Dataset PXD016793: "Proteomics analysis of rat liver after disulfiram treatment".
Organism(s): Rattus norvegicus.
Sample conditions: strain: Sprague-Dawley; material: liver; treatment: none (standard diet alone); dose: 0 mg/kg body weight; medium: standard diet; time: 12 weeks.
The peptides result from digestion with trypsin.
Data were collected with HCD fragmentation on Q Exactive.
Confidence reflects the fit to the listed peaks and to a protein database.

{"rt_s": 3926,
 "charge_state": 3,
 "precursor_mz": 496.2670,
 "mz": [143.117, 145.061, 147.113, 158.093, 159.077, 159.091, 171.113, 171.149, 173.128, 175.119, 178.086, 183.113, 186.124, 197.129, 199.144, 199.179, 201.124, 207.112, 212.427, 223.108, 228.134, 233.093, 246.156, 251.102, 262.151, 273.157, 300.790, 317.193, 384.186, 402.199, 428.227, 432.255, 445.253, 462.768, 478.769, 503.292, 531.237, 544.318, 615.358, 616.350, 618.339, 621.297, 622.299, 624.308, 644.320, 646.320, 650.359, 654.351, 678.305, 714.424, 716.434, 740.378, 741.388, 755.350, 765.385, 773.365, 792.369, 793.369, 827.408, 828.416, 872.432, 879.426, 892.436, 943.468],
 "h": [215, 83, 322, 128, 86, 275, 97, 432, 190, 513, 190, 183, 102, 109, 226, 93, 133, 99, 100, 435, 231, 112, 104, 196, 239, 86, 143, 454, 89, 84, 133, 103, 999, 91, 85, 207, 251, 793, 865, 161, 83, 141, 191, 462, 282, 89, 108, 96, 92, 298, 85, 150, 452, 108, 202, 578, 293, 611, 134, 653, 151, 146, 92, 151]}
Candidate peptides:
  SGKEEIEVAVQAAR (firm, 99%)
PTMs: none
Elemental formula: C62H107N19O23
Monoisotopic mass: 1485.7787 Da
Precursor error: +0.3 ppm
Cleavages seen: 12 of 13
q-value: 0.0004
Neutral mass: 1485.779 Da
Specificity: one end was not made by the enzyme
Order taken from the database: S1-G2
Assignments: 445.25: y4; 615.36: y6; 544.32: y5; 773.37: b7; 175.12: y1; 317.19: y3; 714.42: y7; 644.32: b6; 531.24: b5; 228.13: internal VQ; 143.12: internal VA-CO; 872.43: b8; 943.47: b9; 428.23: y4-NH3; 158.09: y1-NH3; 755.35: b7-H2O; 246.16: y2; 186.12: internal GK; 171.11: internal VA; 384.19: b4-H2O; 273.16: b3; 402.20: b4; 145.06: b2